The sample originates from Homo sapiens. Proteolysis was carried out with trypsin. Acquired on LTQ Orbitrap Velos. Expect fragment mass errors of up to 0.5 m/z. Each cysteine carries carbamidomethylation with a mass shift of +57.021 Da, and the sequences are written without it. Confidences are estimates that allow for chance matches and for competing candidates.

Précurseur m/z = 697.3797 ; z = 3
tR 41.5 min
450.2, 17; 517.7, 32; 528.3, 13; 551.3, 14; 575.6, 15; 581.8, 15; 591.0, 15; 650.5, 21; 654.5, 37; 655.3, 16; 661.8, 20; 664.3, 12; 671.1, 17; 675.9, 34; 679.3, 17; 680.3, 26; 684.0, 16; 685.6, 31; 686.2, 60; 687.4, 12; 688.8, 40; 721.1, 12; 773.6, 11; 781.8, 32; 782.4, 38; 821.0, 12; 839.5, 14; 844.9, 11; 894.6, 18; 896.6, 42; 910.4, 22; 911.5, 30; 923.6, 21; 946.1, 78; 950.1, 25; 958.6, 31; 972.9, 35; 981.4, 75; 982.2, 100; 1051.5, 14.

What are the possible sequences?
KAVNDVNGLKQCLAEFKR
Match confidence: 0.99

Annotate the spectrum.
y3	450.2
b5	528.3
b11-18(2+)	575.6
y5	650.5
b12(2+)	664.3
b13(2+)	721.1
y13(2+)	782.4
b15(2+)	821.0
y14(2+)	839.5
b16(2+)	894.6
y15(2+)	896.6
b9	911.5
y7	923.6
y16(2+)	946.1
b17(2+)	958.6
y17(2+)	981.4
y8	1051.5